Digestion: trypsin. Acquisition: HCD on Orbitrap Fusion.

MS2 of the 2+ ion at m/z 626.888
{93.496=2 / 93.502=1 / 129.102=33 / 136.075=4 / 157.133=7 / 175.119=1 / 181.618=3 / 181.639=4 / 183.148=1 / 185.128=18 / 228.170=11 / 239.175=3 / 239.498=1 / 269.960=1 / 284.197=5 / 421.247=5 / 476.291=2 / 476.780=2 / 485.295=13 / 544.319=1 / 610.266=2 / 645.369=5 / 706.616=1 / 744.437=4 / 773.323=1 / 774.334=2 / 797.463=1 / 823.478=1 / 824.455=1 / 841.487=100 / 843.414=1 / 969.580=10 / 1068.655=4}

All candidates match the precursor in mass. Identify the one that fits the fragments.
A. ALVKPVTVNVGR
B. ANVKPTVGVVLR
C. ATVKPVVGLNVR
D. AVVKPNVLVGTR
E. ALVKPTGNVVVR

The answer is ALVKPVTVNVGR, option A. Tally of matched b and y ions: 11 for A, 1 for B, 1 for C, 1 for D and 9 for E.

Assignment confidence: 99%
Annotation: 841.49: y8, 185.13: b2, 485.30: y9²⁺, 228.17: VK internal, 969.58: y9, 157.13: a2, 645.37: y6, 421.25: y8²⁺, 284.20: b3, 744.44: y7, 1068.66: y10, 476.78: y9-NH3²⁺, 476.29: y9-H2O²⁺, 544.32: y5, 823.48: y8-H2O, 175.12: y1, 824.46: y8-NH3